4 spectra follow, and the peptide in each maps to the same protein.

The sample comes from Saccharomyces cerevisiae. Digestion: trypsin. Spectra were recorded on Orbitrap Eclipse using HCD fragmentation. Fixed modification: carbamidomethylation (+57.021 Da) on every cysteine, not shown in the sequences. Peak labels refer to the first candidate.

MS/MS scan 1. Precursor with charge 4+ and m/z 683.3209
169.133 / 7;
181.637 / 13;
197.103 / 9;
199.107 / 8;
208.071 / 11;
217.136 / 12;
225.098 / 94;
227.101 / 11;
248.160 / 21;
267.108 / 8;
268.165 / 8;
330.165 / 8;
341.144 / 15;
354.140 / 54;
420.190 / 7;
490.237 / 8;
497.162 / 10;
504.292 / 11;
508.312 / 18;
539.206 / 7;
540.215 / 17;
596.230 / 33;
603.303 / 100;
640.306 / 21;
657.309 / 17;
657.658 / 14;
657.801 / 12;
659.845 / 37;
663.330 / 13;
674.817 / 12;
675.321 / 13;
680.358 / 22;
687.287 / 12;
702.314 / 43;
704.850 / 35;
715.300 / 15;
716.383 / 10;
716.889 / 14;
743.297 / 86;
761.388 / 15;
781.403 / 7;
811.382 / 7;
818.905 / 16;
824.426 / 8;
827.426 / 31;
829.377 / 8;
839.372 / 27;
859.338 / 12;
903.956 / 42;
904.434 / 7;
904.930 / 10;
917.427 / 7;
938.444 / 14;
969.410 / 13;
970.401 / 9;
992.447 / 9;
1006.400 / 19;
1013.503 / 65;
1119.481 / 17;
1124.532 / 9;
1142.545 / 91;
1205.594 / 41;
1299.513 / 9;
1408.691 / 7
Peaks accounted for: y(4) 490.237; y(6) +PD 702.314; y(7) +H 839.372; y(7)(2+) 420.190; y(8) +V 938.444; y(11) +PAV 1205.594; y(11)(2+) 603.303; y(12)(2+) +I 659.845; y(13)(2+) +I 716.383; y(15)(2+) +SE 824.426; y(18)(3+) +PEN 663.330; b(2) +HE 267.108; b(4) +DD 497.162; b(5) +V 596.230; b(6) +F 743.297; b(11) 1299.513; a(3) 354.140; a(6) 715.300; int. PAV 268.165; int. SEI 330.165; int. PEN 341.144; int. PAVVH 504.292; y(13)(2+) iso1 716.889
Top candidate: HEDDVFPENSEIIPAVVHPDSNNR (prob. 0.99)
Probably mixed in: SHEWFGDFITK (2+), giving b(2) 225.098; y(2) 248.160; y(4) 508.312; b(4) 540.215; y(6) 680.358; b(5) 687.287; y(7) 827.426; b(7) 859.338; b(8) 1006.400; y(8) 1013.503; b(9) 1119.481; y(9) 1142.545

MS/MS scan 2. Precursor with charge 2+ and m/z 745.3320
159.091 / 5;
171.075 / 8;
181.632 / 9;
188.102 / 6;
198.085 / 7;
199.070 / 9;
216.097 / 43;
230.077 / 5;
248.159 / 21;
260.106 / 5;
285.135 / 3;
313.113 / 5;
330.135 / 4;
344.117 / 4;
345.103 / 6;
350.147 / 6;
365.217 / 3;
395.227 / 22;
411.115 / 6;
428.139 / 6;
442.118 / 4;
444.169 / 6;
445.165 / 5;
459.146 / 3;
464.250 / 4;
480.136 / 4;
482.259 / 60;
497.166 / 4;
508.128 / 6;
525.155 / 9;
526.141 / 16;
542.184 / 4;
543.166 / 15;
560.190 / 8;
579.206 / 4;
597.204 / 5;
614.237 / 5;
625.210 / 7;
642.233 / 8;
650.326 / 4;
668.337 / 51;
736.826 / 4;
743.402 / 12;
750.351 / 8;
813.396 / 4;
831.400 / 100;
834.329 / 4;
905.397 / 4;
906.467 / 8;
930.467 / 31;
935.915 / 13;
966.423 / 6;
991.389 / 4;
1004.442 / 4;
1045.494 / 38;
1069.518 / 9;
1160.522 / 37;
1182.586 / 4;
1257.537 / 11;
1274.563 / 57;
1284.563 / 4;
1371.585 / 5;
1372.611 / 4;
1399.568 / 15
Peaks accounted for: y(2) +TK 248.159; y(3) +F 395.227; y(4) +S 482.259; y(5) +W 668.337; y(6) +Y 831.400; y(7) +V 930.467; y(8) +D 1045.494; y(9) +D 1160.522; y(10) +N 1274.563; b(2) +TN 216.097; b(3) +N 330.135; b(4) +D 445.165; b(5) +D 560.190; y(4)-H2O 464.250; y(5)-H2O 650.326; y(6)-H2O 813.396; y(10)-NH3 1257.537; y(11)-NH3 1371.585; b(2)-H2O 198.085; b(2)-NH3 199.070; b(3)-NH3 313.113; b(4)-NH3 428.139; b(5)-H2O 542.184; b(5)-NH3 543.166; b(6)-NH3 642.233; a(2) 188.102; int. ND 230.077; int. NND 344.117; int. NDD 345.103; int. YW 350.147; int. NDDV 444.169; int. NNDD 459.146; imm. W 159.091
Top candidate: TNNDDVYWSFTK (prob. 0.99)

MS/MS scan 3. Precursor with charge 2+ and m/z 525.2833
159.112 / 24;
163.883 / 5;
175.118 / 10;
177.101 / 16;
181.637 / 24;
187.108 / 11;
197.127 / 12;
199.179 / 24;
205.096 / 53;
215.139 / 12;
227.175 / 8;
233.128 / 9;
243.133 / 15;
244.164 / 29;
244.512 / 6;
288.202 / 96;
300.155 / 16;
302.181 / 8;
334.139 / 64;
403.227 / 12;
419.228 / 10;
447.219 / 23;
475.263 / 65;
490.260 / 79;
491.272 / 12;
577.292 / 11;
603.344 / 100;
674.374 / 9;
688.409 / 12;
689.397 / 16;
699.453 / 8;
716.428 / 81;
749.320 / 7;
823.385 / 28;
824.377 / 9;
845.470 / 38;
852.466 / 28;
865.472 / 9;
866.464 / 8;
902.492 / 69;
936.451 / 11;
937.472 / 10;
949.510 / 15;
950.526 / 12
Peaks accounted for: y(1) +R 175.118; y(2) +I 288.202; y(3) +D 403.227; y(4) +S 490.260; y(5) +L 603.344; y(6) +L 716.428; y(7) +E 845.470; y(8) +G 902.492; b(2) +FG 205.096; b(3) +E 334.139; b(4) +L 447.219; a(2) 177.101; a(4) 419.228; int. LL-CO 199.179; int. EL-CO 215.139; int. LL 227.175; int. EL 243.133; int. GEL 300.155
Top candidate: FGELLSDIR (prob. 0.99)

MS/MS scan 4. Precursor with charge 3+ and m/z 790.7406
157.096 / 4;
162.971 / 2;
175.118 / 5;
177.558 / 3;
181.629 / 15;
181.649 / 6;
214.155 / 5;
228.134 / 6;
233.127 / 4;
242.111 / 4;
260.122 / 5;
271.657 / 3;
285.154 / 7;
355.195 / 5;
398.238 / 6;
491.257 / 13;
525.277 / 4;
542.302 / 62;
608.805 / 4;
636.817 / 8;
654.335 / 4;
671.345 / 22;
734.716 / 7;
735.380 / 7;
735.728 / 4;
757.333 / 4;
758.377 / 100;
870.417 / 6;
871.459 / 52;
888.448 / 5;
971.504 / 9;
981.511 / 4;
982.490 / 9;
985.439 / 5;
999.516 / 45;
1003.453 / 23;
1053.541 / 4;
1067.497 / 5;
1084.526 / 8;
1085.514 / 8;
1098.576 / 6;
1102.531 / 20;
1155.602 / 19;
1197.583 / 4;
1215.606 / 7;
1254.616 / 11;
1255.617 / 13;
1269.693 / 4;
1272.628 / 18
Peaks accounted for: y(1) +R 175.118; y(5) 542.302; y(5)(2+) 271.657; y(6) +E 671.345; y(7) +S 758.377; y(8) +I 871.459; y(9) +Q 999.516; y(10) +V 1098.576; y(11) +G 1155.602; b(3) +TGT 260.122; b(10) 1003.453; b(11) +V 1102.531; b(12) +L 1215.606; b(13) +G 1272.628; y(5)-NH3 525.277; y(9)-H2O 981.511; y(9)-NH3 982.490; y(9)-H2O(2+) 491.257; b(3)-H2O 242.111; b(4)-H2O 355.195; b(8)-H2O 757.333; b(9)-H2O 870.417; b(10)-H2O 985.439; b(12)-H2O 1197.583; b(13)-H2O 1254.616; int. GV 157.096; int. VQ 228.134; int. GVQ 285.154; int. LGVQ 398.238; b(13)-H2O iso1 1255.617
Top candidate: TGTLTEDGLDVLGVQISEPNGVR (prob. 0.99)

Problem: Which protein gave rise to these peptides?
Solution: Vacuolar cation-transporting ATPase YPK9 (YPK9, Q12697).

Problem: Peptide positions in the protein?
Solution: TGTLTEDGLDVLGVQISEPNGVR (783-805), FGELLSDIR (809-817), HEDDVFPENSEIIPAVVHPDSNNR (890-913), TNNDDVYWSFTK (947-958).

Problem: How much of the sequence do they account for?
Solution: That is 68 of 1472 residues, so 5%.